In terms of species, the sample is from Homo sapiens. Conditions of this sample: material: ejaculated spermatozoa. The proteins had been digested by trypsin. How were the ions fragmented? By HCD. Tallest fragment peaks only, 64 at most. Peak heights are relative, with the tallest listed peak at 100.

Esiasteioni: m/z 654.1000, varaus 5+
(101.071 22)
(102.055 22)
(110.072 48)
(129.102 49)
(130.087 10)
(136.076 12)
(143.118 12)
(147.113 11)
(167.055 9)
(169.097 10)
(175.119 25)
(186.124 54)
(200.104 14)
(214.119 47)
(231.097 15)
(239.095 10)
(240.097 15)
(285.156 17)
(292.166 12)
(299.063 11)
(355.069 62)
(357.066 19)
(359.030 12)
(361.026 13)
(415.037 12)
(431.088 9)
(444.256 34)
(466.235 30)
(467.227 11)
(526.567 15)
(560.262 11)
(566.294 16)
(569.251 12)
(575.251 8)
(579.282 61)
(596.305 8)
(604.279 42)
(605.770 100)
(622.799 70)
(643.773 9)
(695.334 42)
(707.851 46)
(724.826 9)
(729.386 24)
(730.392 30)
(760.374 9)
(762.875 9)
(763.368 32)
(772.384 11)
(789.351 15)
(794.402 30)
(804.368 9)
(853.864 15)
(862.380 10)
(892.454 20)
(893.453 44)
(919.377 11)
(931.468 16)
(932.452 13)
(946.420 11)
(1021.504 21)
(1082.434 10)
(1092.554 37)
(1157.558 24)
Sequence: QQLHGQEQGHHGQEEQ(deam)GLSPEHVEVYER
Est. probability: 50%
Alternatives: Q(deam)QLHGQEQGHHGQEEQGLSPEHVEVYER (10%); QQLHGQEQGHHGQEEQGLSPEHVEVYER isolated at M+1 (10%); QQLHGQ(deam)EQGHHGQEEQGLSPEHVEVYER (5%)
Peak labels, assuming the first:
(101.071 22) "a1"
(102.055 22) "imm(E)"
(110.072 48) "imm(H)"
(129.102 49) "?"
(130.087 10) "?"
(136.076 12) "imm(Y)"
(143.118 12) "?"
(147.113 11) "?"
(167.055 9) "?"
(169.097 10) "?"
(175.119 25) "y1"
(186.124 54) "?"
(200.104 14) "?"
(214.119 47) "?"
(231.097 15) "?"
(239.095 10) "?"
(240.097 15) "b2-NH3"
(285.156 17) "?"
(292.166 12) "?"
(299.063 11) "?"
(355.069 62) "?"
(357.066 19) "?"
(359.030 12) "?"
(361.026 13) "?"
(415.037 12) "?"
(431.088 9) "?"
(444.256 34) "?"
(466.235 30) "y7²⁺"
(467.227 11) "y3"
(526.567 15) "?"
(560.262 11) "?"
(566.294 16) "y4"
(569.251 12) "?"
(575.251 8) "b15³⁺"
(579.282 61) "y9²⁺"
(596.305 8) "?"
(604.279 42) "?"
(605.770 100) "?"
(622.799 70) "y10²⁺"
(643.773 9) "?"
(695.334 42) "y5"
(707.851 46) "y12²⁺"
(724.826 9) "b13-NH3²⁺"
(729.386 24) "?"
(730.392 30) "?"
(760.374 9) "?"
(762.875 9) "?"
(763.368 32) "y13-H2O²⁺"
(772.384 11) "?"
(789.351 15) "b14-NH3²⁺"
(794.402 30) "y6"
(804.368 9) "b7-NH3"
(853.864 15) "b15-NH3²⁺"
(862.380 10) "b15²⁺"
(892.454 20) "?"
(893.453 44) "?"
(919.377 11) "?"
(931.468 16) "y7"
(932.452 13) "?"
(946.420 11) "?"
(1021.504 21) "?"
(1082.434 10) "?"
(1092.554 37) "?"
(1157.558 24) "y9"